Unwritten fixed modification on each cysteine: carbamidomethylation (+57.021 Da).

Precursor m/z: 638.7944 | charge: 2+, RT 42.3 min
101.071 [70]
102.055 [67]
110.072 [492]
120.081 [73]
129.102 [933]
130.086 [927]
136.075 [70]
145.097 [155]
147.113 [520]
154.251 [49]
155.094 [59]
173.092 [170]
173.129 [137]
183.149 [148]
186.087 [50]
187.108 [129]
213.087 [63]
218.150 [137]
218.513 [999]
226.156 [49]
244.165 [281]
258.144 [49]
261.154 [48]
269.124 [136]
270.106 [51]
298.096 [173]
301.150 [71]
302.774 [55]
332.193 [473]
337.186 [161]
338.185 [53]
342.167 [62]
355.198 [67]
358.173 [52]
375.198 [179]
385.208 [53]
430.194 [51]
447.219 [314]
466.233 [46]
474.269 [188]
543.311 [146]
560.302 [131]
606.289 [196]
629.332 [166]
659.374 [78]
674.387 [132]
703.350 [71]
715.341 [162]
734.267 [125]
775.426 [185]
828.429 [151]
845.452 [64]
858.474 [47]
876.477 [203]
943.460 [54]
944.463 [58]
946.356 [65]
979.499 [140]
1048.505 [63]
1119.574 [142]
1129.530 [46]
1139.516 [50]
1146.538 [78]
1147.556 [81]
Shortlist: {"HCYICPDIAK": "99%"}
Modifications: only the fixed ones
Chemical formula: C55H85N15O16S2
Calculated mass: 1275.5740 Da
Precursor mass error: +0.2 ppm
Matched intensity: 37%
Backbone bonds with an ion: 7 of 9
From protein: Actin-related protein 3 (Arp3, P32392)
Position in protein: 231-240
Neutral mass: 1275.574 Da
Order not fixed by the main ion series: Y3-I4, P6-D7
Matched peaks: 147.113 is y1+, 218.150 is y2+, 543.311 is y5+, 703.350 is y6+, 979.499 is y8+, 1139.516 is y9+, 298.096 is b2+, 734.267 is b5+, 946.356 is b7+, 129.102 is y1-H2O+, 130.086 is y1-NH3+, 270.106 is a2+, 110.072 is immonium H, 136.075 is immonium Y

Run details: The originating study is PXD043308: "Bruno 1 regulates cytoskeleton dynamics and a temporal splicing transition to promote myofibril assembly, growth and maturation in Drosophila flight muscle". Taxonomy: Drosophila melanogaster. Experimental condition: material: flight muscle. Proteins were digested with trypsin. Peptides were fragmented with HCD and the spectra were recorded on Q Exactive HF.